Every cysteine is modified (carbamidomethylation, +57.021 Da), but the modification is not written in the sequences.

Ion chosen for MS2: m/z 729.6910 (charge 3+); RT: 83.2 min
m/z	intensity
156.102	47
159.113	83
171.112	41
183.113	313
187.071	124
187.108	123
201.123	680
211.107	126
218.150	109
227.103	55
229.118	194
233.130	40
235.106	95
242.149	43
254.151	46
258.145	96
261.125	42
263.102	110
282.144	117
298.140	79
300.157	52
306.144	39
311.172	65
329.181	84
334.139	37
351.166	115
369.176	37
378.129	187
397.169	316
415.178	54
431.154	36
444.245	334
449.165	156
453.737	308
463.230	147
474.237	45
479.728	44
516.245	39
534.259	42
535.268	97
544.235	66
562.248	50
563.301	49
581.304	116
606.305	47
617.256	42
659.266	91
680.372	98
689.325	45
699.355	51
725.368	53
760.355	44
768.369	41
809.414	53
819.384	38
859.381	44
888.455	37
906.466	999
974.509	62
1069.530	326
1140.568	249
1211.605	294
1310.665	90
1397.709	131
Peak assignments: 159.113 [SV-28 internal]; 171.112 [VA internal]; 187.071 [AD internal]; 187.108 [SV internal]; 201.123 [a2]; 211.107 [b2-18]; 218.150 [y2]; 227.103 [PE internal]; 229.118 [b2]; 233.130 [YP-28 internal]; 235.106 [AY internal]; 242.149 [VAA internal]; 258.145 [SVA internal]; 261.125 [YP internal]; 263.102 [DF internal]; 282.144 [b3-18]; 298.140 [PEA internal]; 300.157 [b3]; 306.144 [AAY internal]; 329.181 [y3-18]; 334.139 [ADF internal]; 378.129 [DFD internal]; 397.169 [b4-18]; 415.178 [b4]; 444.245 [y4]; 449.165 [ADFD internal]; 453.737 [y8^2]; 463.230 [PEVH internal]; 534.259 [a5]; 535.268 [y9^2]; 544.235 [b5-18]; 562.248 [b5]; 581.304 [y5]; 606.305 [y11^2]; 659.266 [b6-18]; 680.372 [y6]; 689.325 [PEVHPE internal]; 699.355 [y13^2]; 809.414 [y7]; 859.381 [b8-18]; 888.455 [y8-18]; 906.466 [y8]; 1069.530 [y9]; 1140.568 [y10]; 1211.605 [y11]; 1310.665 [y12]; 1397.709 [y13]
Rank 1: EVADFDISVAAYPEVHPEAK (secure, 99%)
Modifications: none
Chemical formula: C99H147N23O33
Calculated monoisotopic mass: 2186.0532 Da
Error: -0.9 ppm
Explained intensity: 86%
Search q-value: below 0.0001
Protein: 5,10-methylenetetrahydrofolate reductase (metF, P0AEZ1)
Protein's organism: Escherichia coli
Measured neutral mass: 2186.051 Da
Order not shown by the fragments: E1-V2, D6-I7, P17-E18, A19-K20

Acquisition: The sample analysed here came from Escherichia coli. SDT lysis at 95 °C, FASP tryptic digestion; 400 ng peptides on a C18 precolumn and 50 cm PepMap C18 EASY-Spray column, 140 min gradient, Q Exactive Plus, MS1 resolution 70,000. Conditions of this sample: strain: K-12; material: cell pellet; medium: M9 minimal medium with glucose. Digestion protease: trypsin. Run on Q Exactive Plus, fragmented with HCD.